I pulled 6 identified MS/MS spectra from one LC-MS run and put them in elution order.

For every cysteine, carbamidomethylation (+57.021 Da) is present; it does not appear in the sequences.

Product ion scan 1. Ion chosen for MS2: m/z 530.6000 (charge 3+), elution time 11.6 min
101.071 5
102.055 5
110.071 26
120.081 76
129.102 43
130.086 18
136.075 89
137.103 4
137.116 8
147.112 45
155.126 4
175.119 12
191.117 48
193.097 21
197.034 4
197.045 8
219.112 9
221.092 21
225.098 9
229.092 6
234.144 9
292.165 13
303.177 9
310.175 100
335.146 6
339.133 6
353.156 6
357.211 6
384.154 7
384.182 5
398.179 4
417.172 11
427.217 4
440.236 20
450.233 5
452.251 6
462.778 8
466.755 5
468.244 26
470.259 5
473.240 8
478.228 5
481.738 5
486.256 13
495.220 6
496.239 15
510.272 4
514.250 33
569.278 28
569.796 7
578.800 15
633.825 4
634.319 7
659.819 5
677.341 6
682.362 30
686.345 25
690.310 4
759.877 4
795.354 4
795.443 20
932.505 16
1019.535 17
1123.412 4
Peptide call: AFSQHSHLIEHQR
Est. probability: 99%
Intensity explained: 44% | Organism: Homo sapiens | Neutral mass: 1588.778 Da
Peak labels:
101.071  Imm-Q
102.055  Imm-E
110.071  Imm-H
120.081  Imm-F
175.119  y1
191.117  a2
219.112  b2
225.098  internal HS
303.177  y2
335.146  internal SQH-H2O
353.156  internal SQH
398.179  b7++
417.172  b4-NH3
440.236  y3
466.755  y7++
510.272  y8++
569.278  y4
569.796  y9-H2O++
578.800  y9++
633.825  y10-H2O++
634.319  y10-NH3++
677.341  y11-H2O++
682.362  y5
686.345  y11++
759.877  y12++
795.354  b7
795.443  y6
932.505  y7
1019.535  y8

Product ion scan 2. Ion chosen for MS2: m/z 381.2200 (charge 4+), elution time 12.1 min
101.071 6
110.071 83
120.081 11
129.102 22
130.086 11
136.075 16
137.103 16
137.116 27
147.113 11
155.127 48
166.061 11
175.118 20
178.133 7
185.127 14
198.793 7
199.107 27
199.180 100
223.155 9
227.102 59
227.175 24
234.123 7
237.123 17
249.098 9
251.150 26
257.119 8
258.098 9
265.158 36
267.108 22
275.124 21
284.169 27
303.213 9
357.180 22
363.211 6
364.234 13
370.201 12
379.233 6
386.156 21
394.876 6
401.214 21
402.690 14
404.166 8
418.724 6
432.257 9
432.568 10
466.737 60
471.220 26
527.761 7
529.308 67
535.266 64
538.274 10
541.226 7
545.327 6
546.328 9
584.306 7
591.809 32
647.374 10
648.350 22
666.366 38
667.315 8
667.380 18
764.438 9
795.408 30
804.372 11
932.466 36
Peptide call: LILLHHEHPERK
Est. probability: 99%
Intensity explained: 68% | Organism: Homo sapiens | Neutral mass: 1520.851 Da
Peak labels:
110.071  Imm-H
129.102  y1-H2O
130.086  y1-NH3
147.113  y1
199.107  internal PE-CO
199.180  a2
223.155  internal LH-CO
227.102  internal PE
227.175  b2
249.098  internal HE-H2O
251.150  internal LH
265.158  y4++
267.108  internal HE
275.124  internal HH
303.213  y2
357.180  y8+++
364.234  b6++
386.156  internal HHE-H2O
394.876  y9+++
404.166  internal HHE
432.257  y3
432.568  y10+++
466.737  y7++
529.308  y4
535.266  y8++
541.226  internal HHEH
591.809  y9++
648.350  y10++
666.366  y5
795.408  y6
932.466  y7

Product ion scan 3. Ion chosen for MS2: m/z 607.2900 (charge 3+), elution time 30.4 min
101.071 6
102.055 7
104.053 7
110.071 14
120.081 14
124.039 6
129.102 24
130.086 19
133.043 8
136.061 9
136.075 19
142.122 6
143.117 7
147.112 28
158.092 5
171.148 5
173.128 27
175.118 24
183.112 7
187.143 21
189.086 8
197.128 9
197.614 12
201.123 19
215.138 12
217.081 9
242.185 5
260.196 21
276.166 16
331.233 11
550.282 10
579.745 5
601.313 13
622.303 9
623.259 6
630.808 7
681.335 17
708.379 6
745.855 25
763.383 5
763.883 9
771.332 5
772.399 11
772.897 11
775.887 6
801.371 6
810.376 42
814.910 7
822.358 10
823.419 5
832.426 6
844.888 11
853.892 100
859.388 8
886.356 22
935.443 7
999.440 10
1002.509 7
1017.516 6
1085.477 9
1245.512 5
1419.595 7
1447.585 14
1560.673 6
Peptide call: ISEETNARAPECMALK
Est. probability: 99%
Intensity explained: 52% | Organism: Homo sapiens | Neutral mass: 1818.848 Da
Peak labels:
102.055  Imm-E
104.053  Imm-M
129.102  y1-H2O
130.086  y1-NH3
133.043  Imm-C(cam)
147.112  y1
173.128  a2
183.112  b2-H2O
189.086  internal SE-CO
201.123  b2
217.081  internal SE
242.185  y2-H2O
260.196  y2
331.233  y3
622.303  y5
630.808  y11++
681.335  y12++
745.855  y13++
801.371  y14-H2O++
810.376  y14++
844.888  y15-H2O++
853.892  y15++
1560.673  b14

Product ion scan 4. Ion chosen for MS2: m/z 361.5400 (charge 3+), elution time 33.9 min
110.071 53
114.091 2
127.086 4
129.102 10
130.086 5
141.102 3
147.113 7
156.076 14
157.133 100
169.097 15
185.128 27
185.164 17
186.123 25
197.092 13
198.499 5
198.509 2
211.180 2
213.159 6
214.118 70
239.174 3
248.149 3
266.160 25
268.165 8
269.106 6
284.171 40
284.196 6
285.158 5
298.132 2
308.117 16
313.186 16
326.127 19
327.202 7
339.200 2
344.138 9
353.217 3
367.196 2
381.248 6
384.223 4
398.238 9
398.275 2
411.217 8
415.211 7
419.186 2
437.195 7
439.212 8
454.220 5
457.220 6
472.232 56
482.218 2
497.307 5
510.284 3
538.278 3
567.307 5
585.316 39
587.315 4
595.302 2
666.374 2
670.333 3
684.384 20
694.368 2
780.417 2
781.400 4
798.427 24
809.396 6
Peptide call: AIVNVIGMHK at M+1
Est. probability: 90%
Intensity explained: 78% | Organism: Homo sapiens | Neutral mass: 1081.598 Da (M+1 peak)
Peak labels:
110.071  Imm-H
129.102  y1-H2O
130.086  y1-NH3
147.113  y1
157.133  a2
185.128  b2
185.164  internal IV-CO
186.123  internal VN-CO
213.159  internal IV
214.118  internal VN
266.160  y2-H2O
269.106  internal MH
284.171  y2
284.196  b3
313.186  internal VNV
326.127  internal GMH
327.202  internal IVN
384.223  internal NVIG
398.238  b4
415.211  y3
439.212  internal IGMH
454.220  y4-H2O
472.232  y4
497.307  b5
585.316  y5
684.384  y6
781.400  y7-NH3
798.427  y7

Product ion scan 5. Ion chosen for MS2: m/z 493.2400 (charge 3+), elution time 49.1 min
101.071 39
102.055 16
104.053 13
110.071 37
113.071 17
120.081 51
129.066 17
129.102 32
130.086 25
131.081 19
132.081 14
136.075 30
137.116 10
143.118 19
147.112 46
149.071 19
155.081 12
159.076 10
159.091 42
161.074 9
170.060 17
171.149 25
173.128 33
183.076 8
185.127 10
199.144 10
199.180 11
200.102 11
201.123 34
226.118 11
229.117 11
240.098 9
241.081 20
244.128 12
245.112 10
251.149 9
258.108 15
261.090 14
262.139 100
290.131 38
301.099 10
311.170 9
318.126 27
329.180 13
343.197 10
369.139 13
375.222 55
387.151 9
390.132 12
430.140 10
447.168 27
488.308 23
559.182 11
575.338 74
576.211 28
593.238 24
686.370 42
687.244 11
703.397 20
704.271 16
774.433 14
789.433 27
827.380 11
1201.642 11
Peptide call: WMEEQAQSLIDK
Est. probability: 90%
Intensity explained: 65% | Organism: Homo sapiens | Neutral mass: 1476.698 Da
Peak labels:
101.071  Imm-Q
102.055  Imm-E
104.053  Imm-M
129.102  y1-H2O
130.086  y1-NH3
147.112  y1
159.091  Imm-W
173.128  internal SL-CO
200.102  internal QA
201.123  internal SL
229.117  internal ID
240.098  internal EQ-H2O
244.128  y2-H2O
245.112  y2-NH3
258.108  internal EQ
261.090  internal ME
262.139  y2
290.131  a2
311.170  internal QSL-H2O
318.126  b2
329.180  internal QSL
343.197  y6-H2O++
369.139  internal EEQ-H2O
375.222  y3
387.151  internal EEQ
390.132  internal MEE
447.168  b3
488.308  y4
575.338  y5
576.211  b4
686.370  y6-NH3
687.244  b5-NH3
703.397  y6
704.271  b5
774.433  y7

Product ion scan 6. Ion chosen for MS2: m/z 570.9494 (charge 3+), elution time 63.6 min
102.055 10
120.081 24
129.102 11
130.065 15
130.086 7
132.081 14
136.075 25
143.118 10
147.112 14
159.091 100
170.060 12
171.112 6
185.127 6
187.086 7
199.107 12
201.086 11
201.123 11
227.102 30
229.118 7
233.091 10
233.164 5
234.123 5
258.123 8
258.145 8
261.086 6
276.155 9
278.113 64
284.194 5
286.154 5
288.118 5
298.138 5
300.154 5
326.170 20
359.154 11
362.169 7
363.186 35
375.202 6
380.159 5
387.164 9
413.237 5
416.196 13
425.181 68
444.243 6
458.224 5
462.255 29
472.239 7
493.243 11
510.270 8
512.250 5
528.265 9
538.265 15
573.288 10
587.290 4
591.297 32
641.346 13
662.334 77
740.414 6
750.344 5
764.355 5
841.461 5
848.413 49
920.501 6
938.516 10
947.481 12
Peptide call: YNFIPEVWAEVSEK
Est. probability: 99%
Intensity explained: 79% | Organism: Homo sapiens | Neutral mass: 1709.826 Da
Peak labels:
102.055  Imm-E
120.081  Imm-F
129.102  y1-H2O
130.086  y1-NH3
136.075  Imm-Y
147.112  y1
159.091  Imm-W
199.107  internal PE-CO
201.086  internal AE
201.123  internal EV-CO
227.102  internal PE
229.118  internal EV
258.123  internal WA
258.145  y2-H2O
261.086  b2-NH3
276.155  y2
278.113  b2
286.154  internal VW
300.154  internal AEV
326.170  internal PEV
363.186  y3
375.202  internal NFI
387.164  internal WAE
416.196  y7-NH3++
425.181  b3
444.243  y4-H2O
462.255  y4
510.270  a4
512.250  internal PEVW
538.265  b4
573.288  y5-H2O
587.290  y10++
591.297  y5
662.334  y6
764.355  b6
848.413  y7
947.481  y8

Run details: Sample source (organism): Homo sapiens. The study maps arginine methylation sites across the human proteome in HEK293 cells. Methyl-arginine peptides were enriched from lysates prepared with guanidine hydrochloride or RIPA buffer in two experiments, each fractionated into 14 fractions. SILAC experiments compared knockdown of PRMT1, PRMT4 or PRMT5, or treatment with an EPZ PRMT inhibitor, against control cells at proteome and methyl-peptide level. The sample: strain: HEK293; material: cells; extract: total proteome; method: SILAC labelling; fraction: 03. Proteolysis: trypsin. MS2 fragmentation method: HCD.